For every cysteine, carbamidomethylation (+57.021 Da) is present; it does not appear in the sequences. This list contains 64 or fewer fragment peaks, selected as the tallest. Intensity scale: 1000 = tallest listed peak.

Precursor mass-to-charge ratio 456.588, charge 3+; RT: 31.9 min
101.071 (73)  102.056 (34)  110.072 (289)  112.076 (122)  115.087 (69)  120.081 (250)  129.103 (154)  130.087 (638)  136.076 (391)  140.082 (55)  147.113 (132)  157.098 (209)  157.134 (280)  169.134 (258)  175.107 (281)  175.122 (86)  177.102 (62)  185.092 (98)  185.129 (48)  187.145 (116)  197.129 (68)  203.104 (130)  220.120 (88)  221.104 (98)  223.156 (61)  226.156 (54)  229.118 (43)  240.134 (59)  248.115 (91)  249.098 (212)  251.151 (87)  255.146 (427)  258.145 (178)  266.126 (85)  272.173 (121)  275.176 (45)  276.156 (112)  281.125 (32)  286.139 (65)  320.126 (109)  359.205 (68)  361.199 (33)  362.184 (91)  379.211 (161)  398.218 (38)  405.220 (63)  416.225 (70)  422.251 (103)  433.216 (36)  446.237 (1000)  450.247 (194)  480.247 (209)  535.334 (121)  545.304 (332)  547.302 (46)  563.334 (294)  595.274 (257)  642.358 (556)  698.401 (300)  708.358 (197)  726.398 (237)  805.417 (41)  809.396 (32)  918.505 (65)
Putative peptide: AIQHLYPVSSPR
Reliability: 99%
Could also be: none in contention
Formula: C62H98N18O17
Explained intensity: 59%
Precursor neutral mass: 1366.742 Da
Residues whose order the peaks leave open: A1-I2, Q3-H4
Annotated peaks: immonium Q (101.07), immonium H (110.07), immonium Y (136.08), SP-28 internal (157.10), a2 (157.13), PV-28 internal (169.13), y1 (175.12), SP internal (185.09), b2 (185.13), PV internal (197.13), HL-28 internal (223.16), HL internal (251.15), y2-17 (255.15), QH internal (266.13), y2 (272.17), y3 (359.21), IQH internal (379.21), a4 (422.25), b4-17 (433.22), y4 (446.24), b4 (450.25), a5 (535.33), y5 (545.30), b5 (563.33), y6 (642.36), a6 (698.40), b6 (726.40), y7 (805.42), y8 (918.51)

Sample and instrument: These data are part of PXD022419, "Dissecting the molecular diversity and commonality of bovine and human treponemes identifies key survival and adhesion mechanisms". Sample details: material: cell pellet. Proteolysis was carried out with trypsin. Source instrument: Q Exactive.